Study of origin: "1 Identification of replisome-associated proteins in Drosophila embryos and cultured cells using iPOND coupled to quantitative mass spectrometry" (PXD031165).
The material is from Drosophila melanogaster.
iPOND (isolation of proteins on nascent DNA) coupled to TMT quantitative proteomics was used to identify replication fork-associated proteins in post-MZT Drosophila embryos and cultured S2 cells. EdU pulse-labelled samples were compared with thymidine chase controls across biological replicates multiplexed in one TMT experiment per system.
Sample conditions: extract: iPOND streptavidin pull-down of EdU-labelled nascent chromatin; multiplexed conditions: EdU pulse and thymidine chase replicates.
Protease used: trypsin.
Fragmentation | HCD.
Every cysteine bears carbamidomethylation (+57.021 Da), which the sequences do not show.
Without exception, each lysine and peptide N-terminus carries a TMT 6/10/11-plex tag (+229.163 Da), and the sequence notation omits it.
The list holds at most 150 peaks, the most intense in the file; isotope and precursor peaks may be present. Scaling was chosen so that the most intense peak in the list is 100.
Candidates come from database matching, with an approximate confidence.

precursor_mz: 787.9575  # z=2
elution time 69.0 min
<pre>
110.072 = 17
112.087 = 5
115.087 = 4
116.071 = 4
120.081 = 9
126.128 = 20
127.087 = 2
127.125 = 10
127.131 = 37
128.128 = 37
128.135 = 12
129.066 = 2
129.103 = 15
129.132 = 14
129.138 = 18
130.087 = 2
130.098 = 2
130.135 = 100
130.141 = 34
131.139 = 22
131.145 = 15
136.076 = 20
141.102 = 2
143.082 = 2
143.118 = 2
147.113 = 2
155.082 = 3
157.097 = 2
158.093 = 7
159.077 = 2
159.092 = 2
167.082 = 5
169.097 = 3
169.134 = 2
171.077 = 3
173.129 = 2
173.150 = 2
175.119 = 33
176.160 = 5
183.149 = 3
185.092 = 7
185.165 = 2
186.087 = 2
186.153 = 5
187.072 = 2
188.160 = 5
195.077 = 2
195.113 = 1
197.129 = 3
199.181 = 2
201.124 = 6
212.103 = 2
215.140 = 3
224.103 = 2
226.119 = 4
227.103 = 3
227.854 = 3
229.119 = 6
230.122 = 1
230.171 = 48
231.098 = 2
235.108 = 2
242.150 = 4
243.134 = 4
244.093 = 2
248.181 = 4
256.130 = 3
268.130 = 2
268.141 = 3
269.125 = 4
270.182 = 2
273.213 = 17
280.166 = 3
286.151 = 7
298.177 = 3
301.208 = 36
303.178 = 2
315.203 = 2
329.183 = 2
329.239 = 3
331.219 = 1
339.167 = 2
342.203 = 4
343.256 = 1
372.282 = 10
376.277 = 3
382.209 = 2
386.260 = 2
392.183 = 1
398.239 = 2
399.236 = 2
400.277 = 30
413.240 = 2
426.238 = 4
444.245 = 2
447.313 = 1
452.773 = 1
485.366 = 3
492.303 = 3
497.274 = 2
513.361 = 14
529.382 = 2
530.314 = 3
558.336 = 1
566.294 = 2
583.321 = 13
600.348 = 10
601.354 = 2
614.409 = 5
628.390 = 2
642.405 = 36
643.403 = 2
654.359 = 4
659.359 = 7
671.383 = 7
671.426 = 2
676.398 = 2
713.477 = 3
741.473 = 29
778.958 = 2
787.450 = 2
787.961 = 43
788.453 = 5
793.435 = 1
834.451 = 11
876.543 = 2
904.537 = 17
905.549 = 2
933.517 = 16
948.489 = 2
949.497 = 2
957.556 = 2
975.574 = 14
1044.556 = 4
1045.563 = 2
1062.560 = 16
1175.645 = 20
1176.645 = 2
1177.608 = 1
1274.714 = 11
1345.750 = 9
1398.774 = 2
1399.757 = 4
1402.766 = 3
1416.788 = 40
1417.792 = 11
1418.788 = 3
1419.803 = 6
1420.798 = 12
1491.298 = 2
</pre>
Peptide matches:
  AVIEVYAPSLQR, 99%
Calculated mass: 1573.9031 Da
Precursor error: -1.7 ppm
Matched intensity: 76%
Bond coverage: 9 of 11
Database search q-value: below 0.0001
Source protein: Serine--tRNA synthetase-like protein Slimp (Slimp, Q95T19)
Organism: Drosophila melanogaster
Measured neutral mass: 1573.900 Da
Order not shown by the fragments: P8-L10
Annotation: imm. R-NH3 = 112.087, reporter = 126.128, reporter = 127.125, reporter = 127.131, reporter = 128.128, reporter = 128.135, reporter = 129.132, reporter = 129.138, reporter = 130.135, reporter = 130.141, reporter = 131.139, reporter = 131.145, imm. Y = 136.076, internal AP-CO = 141.102, internal PS-CO = 157.097, y1-NH3+ = 158.093, internal PS-H2O = 167.082, internal AP = 169.097, internal SL-CO = 173.129, y1+ = 175.119, internal PS = 185.092, internal SL = 201.124, internal IE-CO = 215.140, internal EV = 229.119, internal EV isotope = 230.122, tag ion = 230.171, internal YA = 235.108, internal LQ = 242.150, internal IE = 243.134, internal APS = 256.130, a1+ = 273.213, internal PSL-H2O = 280.166, y2-NH3+ = 286.151, internal PSL = 298.177, b1+ = 301.208, y2+ = 303.178, internal SLQ = 329.183, internal VIE = 342.203, a2+ = 372.282, internal EVY = 392.183, y3-NH3+ = 399.236, b2+ = 400.277, internal PSLQ = 426.238, a3+ = 485.366, b3+ = 513.361, y5-NH3+ = 583.321, y5+ = 600.348, y5+ isotope = 601.354, a4+ = 614.409, b4+ = 642.405, b4+ isotope = 643.403, y6-NH3+ = 654.359, y6+ = 671.383, a5+ = 713.477, b5+ = 741.473, precursor-H2O++ = 778.958, precursor++ = 787.961, y7+ = 834.451, a6+ = 876.543, b6+ = 904.537, y8+ = 933.517, b7-H2O+ = 957.556, b7+ = 975.574, y9-H2O+ = 1044.556, y9-H2O+ isotope = 1045.563, y9+ = 1062.560, y10+ = 1175.645, y10+ isotope = 1176.645, y11+ = 1274.714